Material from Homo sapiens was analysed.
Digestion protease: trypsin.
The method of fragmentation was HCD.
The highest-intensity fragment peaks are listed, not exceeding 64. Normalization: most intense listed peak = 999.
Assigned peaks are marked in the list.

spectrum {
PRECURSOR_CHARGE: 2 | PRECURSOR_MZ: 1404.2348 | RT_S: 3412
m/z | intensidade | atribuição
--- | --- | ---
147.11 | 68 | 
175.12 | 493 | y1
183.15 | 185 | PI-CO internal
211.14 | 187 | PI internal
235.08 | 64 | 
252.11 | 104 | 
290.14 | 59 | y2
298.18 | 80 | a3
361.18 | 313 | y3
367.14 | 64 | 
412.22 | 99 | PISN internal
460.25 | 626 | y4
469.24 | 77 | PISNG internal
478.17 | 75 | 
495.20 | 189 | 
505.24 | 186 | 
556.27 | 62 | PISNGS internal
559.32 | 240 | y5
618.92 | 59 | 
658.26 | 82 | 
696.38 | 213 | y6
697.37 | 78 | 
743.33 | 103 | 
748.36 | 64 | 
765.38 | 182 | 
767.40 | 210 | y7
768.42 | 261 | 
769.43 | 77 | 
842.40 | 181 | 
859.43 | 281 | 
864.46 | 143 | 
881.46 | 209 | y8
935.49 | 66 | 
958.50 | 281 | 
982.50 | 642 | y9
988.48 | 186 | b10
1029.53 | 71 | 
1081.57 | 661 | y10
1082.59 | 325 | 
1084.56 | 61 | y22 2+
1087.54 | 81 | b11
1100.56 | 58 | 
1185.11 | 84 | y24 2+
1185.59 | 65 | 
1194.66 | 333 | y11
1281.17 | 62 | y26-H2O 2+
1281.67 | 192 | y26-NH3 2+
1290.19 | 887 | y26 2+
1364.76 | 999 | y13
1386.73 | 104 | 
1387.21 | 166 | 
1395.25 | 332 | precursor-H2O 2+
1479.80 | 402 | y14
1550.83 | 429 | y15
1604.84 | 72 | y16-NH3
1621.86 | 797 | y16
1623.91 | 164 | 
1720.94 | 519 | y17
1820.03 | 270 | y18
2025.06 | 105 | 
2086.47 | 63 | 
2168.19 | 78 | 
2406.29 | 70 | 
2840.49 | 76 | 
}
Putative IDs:
  EVPISNGSGFVVAADGLIVTNAHVVADR	high
Modifications: none
Calculated monoisotopic mass: 2806.4614 Da
Error: -2.2 ppm
Order not fixed by the main ion series: E1-V2, P3-I4, S5-N6, G7-F10, G16-L17